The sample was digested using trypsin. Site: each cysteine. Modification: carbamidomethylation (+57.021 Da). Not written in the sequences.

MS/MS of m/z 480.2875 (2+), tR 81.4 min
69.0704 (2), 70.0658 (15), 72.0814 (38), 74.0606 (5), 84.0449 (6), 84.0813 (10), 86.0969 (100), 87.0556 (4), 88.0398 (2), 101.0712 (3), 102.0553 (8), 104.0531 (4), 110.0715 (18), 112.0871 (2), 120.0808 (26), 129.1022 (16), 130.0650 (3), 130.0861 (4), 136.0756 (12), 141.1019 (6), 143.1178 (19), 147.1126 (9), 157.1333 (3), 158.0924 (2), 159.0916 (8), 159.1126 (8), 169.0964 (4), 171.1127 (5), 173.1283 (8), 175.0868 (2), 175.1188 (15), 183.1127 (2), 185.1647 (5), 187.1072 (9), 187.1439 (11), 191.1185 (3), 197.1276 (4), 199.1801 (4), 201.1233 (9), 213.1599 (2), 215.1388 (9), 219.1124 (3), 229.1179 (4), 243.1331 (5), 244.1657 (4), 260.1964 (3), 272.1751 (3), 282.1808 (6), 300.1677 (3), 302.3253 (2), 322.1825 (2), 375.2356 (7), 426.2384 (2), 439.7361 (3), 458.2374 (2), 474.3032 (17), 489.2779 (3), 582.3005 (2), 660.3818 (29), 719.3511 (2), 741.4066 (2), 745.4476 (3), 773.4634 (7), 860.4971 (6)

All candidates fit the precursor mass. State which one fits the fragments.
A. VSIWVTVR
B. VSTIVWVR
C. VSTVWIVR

A - VSIWVTVR.

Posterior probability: 0.99
What each peak is: immonium V = 72.08, immonium T = 74.06, immonium L/I = 86.10, immonium R-NH3 = 112.09, y1-NH3 = 158.09, immonium W = 159.09, a2 = 159.11, b2-H2O = 169.10, internal-SI-CO = 173.13, y1 = 175.12, internal-SI-H2O = 183.11, b2 = 187.11, internal-SI = 201.12, internal-IW-CO = 272.18, b3-H2O = 282.18, internal-IW = 300.17, y5-NH3++ = 322.18, y3 = 375.24, y4 = 474.30, y5 = 660.38, y6 = 773.46, y7 = 860.50